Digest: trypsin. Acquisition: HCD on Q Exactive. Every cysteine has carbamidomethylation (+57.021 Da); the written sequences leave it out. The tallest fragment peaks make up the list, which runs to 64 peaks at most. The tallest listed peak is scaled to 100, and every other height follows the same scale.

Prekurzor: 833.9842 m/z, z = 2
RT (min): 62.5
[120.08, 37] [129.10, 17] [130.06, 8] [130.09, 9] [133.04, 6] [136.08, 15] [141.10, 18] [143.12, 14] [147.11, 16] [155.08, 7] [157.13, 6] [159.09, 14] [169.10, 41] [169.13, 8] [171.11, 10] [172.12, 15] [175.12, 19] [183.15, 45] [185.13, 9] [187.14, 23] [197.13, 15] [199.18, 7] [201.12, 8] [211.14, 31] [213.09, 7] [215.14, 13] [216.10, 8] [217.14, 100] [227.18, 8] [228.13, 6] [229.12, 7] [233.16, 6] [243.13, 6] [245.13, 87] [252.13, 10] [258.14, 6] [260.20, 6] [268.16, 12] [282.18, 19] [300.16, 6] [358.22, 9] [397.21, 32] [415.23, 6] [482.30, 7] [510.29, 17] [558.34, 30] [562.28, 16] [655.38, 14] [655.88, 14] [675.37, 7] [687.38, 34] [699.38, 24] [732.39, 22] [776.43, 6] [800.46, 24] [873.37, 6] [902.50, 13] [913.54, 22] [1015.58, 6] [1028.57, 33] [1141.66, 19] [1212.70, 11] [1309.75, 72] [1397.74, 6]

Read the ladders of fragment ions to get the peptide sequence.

With a charge of 2+, the precursor at m/z 833.9842 amounts to 1665.954 Da as a neutral molecule.

Stepping through the y ions from the C-terminus, beginning from water plus a proton (19.018):
y1 175.12: +156.10 = R
y? 558.34: +383.22 = a gap (residues unknown)
y? 687.38: +129.04 = E
y? 800.46: +113.08 = L/I
y? 913.54: +113.08 = L/I
y? 1028.57: +115.03 = D
y? 1141.66: +113.09 = L/I
y? 1212.70: +71.04 = A
y? 1309.75: +97.05 = P
From the final y ion to the full peptide (MH+): 357.21 = a gap (residues unknown)

b ions read from the N-terminal end; the starting point is a proton (1.007):
b2 245.13: +244.12 = a gap that could be F + P, or L/I + M
b3 358.22: +113.09 = L/I

Putting the steps together: [gap 244.12]LPALDLLE[gap 383.22]R. This is not a full sequence. Any L could be I.

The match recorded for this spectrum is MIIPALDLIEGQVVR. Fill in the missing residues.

244.12 Da is MI, whose residues add up to 244.125.
383.22 Da is GQVV, whose residues add up to 383.217.
Calculated mass 1665.949 Da; observed 1665.954 Da.

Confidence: 99%
Annotated peaks: 141.10 internal PA-CO, 157.13 internal AL-CO, 169.10 internal PA, 175.12 y1, 183.15 internal IP-CO, 185.13 internal AL, 199.18 internal II-CO, 201.12 internal LD-CO, 211.14 internal IP, 215.14 internal IE-CO, 217.14 a2, 227.18 internal II, 228.13 internal QV, 229.12 internal LD, 243.13 internal IE, 245.13 b2, 282.18 internal IPA, 300.16 internal ALD, 358.22 b3, 397.21 internal PALD, 510.29 internal PALDL, 558.34 y5, 655.38 y12(2+), 655.88 y12(2+) M+1, 687.38 y6, 800.46 y7, 913.54 y8, 1028.57 y9, 1141.66 y10, 1212.70 y11, 1309.75 y12